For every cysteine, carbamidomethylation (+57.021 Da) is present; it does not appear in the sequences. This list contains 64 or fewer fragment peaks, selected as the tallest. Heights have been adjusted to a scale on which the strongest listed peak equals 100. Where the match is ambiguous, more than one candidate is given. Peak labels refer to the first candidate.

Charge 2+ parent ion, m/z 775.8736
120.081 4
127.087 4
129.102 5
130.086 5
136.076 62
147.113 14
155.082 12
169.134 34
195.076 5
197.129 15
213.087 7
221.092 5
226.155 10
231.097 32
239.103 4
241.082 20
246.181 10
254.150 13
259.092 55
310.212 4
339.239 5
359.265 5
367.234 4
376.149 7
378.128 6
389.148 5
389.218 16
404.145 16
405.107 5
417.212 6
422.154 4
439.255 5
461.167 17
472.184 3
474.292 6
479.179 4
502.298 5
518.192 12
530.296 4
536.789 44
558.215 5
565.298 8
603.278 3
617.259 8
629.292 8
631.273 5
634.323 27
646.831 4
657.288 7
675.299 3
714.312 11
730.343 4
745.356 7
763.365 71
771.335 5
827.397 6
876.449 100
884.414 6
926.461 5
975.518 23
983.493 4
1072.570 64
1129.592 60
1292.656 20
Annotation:
mz,ion
876.449,y7
763.365,y6
1072.570,y9
136.076,imm(Y)
1129.592,y10
259.092,b2
536.789,y9²⁺
169.134,internal PV-CO
231.097,a2
634.323,y5
975.518,y8
1292.656,y11
241.082,b2-H2O
461.167,b4-H2O
404.145,b3-H2O
197.129,internal PV
147.113,y1
254.150,internal GPV
518.192,internal IECD
155.082,internal GP
714.312,internal PVIECD
246.181,y2
565.298,y10²⁺
745.356,y6-H2O
657.288,b6-H2O
474.292,y4
417.212,internal YGPV
359.265,y3
129.102,y1-H2O
221.092,internal YG
405.107,internal ECD
389.148,internal CDI
130.086,y1-NH3
439.255,internal PVIE
558.215,b5-H2O
479.179,b4
646.831,y11²⁺
127.087,internal GP-CO
422.154,b3
367.234,internal GPVI
310.212,internal PVI
675.299,b6
Best hit: EEYGPVIECDIVK
Confidence in the match: 0.99
Modifications: only the fixed ones; Formula: C68H107N15O24S; Error: -0.5 ppm; Explained intensity: 86%; Bond coverage: 11 of 12; Measured neutral mass: 1549.733 Da; Order taken from the database: none

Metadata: Species of origin: Homo sapiens. Experimental condition: run type: fraction series; strain: Hep3B; material: cells; health: hepatocellular carcinoma; method: Q Exactive, data-dependent LC-MS/MS; fraction: fraction 20. Ion dissociation was performed by HCD.